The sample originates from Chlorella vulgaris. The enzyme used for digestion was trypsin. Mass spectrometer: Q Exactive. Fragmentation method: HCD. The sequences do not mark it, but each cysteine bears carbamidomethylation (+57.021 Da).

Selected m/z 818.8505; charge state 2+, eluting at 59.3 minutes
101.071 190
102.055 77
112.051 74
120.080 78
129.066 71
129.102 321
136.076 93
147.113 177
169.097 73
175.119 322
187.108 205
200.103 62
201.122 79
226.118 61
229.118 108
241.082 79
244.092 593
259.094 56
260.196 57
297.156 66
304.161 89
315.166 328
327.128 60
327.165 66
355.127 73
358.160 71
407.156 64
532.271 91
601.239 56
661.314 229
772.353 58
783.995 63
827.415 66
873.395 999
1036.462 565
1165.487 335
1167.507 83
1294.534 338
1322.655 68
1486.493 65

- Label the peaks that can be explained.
  y7 = 873.395, b3 = 244.092, y8 = 1036.462, y10 = 1294.534, y9 = 1165.487, y1 = 175.119, y5 = 661.314, a2 = 101.071, int(VE) = 229.118, Imm-Y = 136.076, y4 = 532.271, y2 = 304.161, int(VE-CO) = 201.122, int(EE-H2O) = 241.082, Imm-E = 102.055, int(VEE) = 358.160, b2 = 129.066, b6 = 601.239, int(EE) = 259.094

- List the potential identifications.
  AGDVEEYPDEVEER (very strong)

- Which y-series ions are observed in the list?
  y1, y2, y4, y5, y7, y8, y9 and y10.

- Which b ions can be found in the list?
  b2, b3 and b6.

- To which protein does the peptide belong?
  Histone-binding protein RBBP4-like N-terminal domain-containing protein (D9Q98_000473, A0A9D4TYG5), residues 4 to 17 (other genes whose proteins hold it: 1).